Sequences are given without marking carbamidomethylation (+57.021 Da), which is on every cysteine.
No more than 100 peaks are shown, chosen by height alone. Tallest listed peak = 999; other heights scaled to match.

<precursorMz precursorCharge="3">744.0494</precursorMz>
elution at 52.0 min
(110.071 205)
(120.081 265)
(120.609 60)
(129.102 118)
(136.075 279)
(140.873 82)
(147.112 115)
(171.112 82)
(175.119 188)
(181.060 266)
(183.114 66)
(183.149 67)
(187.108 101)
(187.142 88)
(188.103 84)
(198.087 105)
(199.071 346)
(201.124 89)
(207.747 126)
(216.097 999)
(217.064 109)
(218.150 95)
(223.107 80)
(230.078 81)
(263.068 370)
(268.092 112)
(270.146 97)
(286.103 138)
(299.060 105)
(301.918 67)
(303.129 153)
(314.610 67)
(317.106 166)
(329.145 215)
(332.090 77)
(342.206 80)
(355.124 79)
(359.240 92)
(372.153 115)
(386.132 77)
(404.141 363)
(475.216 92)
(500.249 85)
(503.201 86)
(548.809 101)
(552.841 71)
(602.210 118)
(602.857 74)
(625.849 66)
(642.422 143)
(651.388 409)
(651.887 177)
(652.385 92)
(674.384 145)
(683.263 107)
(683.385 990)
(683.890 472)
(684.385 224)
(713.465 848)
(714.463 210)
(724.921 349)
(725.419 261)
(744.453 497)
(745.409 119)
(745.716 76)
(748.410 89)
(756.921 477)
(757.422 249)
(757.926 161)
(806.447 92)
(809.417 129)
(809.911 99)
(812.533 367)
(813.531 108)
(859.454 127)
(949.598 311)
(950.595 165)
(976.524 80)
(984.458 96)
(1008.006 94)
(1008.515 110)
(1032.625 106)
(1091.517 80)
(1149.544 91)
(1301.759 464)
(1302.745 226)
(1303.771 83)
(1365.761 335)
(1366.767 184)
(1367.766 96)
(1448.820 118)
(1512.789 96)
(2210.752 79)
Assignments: 216.097 (b2+); 683.385 (y13++); 713.465 (y7+); 756.921 (y14++); 683.890 (y13++ iso1); 1301.759 (y13-CH4SO+); 651.388 (y13-CH4SO++); 812.533 (y8+); 404.141 (int(SSND)); 724.921 (y14-CH4SO++); 199.071 (b2-NH3+); 1365.761 (y13+); 949.598 (y9+); 120.081 (immonium F); 725.419 (y14-CH4SO++ iso1); 757.422 (y14++ iso1); 684.385 (y13++ iso2); 329.145 (int(NDV)); 714.463 (y7+ iso1); 110.071 (immonium H); 175.119 (y1+); 1366.767 (y13+ iso1); 651.887 (y13-CH4SO++ iso1); 317.106 (int(SND)); 950.595 (y9+ iso1); 757.926 (y14++ iso2); 303.129 (b3+); 674.384 (y13-H2O++); 642.422 (y6+); 286.103 (b3-NH3+); 602.210 (b6-NH3+); 372.153 (b4-H2O+); 1008.515 (y19++ iso1); 813.531 (y8+ iso1); 1032.625 (y10-CH4SO+); 198.087 (b2-H2O+); 548.809 (y10++); 270.146 (int(PTA)); 1367.766 (y13+ iso2); 1008.006 (y19++); 806.447 (y15++); 359.240 (y3+); 652.385 (y13-CH4SO++ iso2); 748.410 (y14-NH3++); 188.103 (a2+); 171.112 (int(VA)); 230.078 (int(ND)); 342.206 (y3-NH3+); 625.849 (y12-H2O++)
Top candidate: SQSSNDVFPTAM(ox)HVAAVIALR
Estimated probability: 99%
Next best: n/a
Chemical formula: C96H156N28O31S
Calculated monoisotopic mass: 2229.1212 Da
Error: +2.3 ppm
Share of listed intensity explained: 69%
Cleavages seen: 12 of 20
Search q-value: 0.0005
Precursor neutral mass: 2229.126 Da

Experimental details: The protease used was trypsin. Which instrument and fragmentation? Q Exactive and HCD.